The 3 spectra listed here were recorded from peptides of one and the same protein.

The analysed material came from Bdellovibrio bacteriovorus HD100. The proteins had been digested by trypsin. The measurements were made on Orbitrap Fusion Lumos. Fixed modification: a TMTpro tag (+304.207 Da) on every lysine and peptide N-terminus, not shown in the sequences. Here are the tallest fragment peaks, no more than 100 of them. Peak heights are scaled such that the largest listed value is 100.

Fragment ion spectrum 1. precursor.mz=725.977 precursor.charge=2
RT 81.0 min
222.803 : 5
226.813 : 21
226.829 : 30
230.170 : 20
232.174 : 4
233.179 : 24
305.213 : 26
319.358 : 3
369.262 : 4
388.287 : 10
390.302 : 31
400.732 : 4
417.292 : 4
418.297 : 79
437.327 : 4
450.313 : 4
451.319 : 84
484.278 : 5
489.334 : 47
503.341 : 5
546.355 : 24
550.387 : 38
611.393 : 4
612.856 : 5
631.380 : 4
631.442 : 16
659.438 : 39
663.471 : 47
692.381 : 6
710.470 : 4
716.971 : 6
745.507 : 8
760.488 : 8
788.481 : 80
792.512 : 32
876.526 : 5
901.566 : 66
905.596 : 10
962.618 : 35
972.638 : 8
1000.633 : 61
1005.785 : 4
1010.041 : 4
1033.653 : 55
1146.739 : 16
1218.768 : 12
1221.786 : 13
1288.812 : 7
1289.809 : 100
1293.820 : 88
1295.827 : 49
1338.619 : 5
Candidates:
1. LAGLELVK - 99%
Peaks accounted for: 305.213: cleaved tag, 390.302: a1, 418.297: b1, 451.319: y1, 489.334: b2, 546.355: b3, 550.387: y2, 631.442: a4, 659.438: b4, 663.471: y3, 716.971: p-H2O++, 760.488: a5, 788.481: b5, 792.512: y4, 901.566: b6, 905.596: y5, 962.618: y6, 972.638: a7, 1000.633: b7, 1033.653: y7

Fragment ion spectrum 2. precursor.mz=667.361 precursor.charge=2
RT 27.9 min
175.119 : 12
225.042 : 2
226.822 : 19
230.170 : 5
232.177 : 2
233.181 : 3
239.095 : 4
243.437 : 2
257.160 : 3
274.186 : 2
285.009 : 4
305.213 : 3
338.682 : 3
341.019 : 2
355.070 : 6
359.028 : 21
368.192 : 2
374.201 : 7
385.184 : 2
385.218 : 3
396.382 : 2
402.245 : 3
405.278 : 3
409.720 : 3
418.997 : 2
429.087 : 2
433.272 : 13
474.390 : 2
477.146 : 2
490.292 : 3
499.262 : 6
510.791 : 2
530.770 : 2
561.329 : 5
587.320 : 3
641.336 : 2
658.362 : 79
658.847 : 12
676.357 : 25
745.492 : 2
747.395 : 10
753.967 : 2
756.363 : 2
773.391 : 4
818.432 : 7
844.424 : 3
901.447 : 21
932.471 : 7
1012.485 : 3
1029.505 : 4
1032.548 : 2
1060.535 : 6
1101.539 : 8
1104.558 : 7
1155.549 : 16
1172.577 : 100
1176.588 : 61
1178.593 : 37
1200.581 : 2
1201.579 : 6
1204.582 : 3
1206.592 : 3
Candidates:
1. QGADAANQVR - 99%
Peaks accounted for: 175.119: y1, 257.160: y2-NH3, 274.186: y2, 305.213: cleaved tag, 385.184: int AANQ, 385.218: y3-NH3, 402.245: y3, 405.278: a1, 433.272: b1, 490.292: b2, 499.262: y4-NH3, 561.329: b3, 587.320: y5, 641.336: y6-NH3, 658.362: y6, 658.847: p-NH3++, 676.357: b4, 747.395: b5, 756.363: y7-NH3, 773.391: y7, 818.432: b6, 844.424: y8, 901.447: y9, 932.471: b7, 1060.535: b8

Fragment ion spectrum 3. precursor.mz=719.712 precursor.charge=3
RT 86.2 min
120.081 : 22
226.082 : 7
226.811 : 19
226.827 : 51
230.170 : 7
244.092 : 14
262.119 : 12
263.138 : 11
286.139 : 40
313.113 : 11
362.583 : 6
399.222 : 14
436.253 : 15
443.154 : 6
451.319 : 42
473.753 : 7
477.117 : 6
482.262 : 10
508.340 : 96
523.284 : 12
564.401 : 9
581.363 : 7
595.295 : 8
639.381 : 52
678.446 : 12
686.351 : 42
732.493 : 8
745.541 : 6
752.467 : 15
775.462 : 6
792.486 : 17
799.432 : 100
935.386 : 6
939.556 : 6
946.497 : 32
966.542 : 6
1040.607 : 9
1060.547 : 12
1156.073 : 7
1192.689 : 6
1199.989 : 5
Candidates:
1. MSYLFNESELMGK - 99%
Peaks accounted for: 120.081: F immonium, 226.082: int NE-H2O, 244.092: int NE, 262.119: int FN, 436.253: b1, 451.319: y1, 508.340: y2, 523.284: b2, 639.381: y3, 686.351: b3, 752.467: y4, 799.432: b4, 946.497: b5, 1060.547: b6

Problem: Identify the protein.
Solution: Putative methyltransferase (Bd1701, Q6MMD4).

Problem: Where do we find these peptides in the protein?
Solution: MSYLFNESELMGK (129-141), LAGLELVK (180-187), QGADAANQVR (223-232).

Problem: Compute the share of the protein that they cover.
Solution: They cover 11% of the protein, 31 of its 275 residues.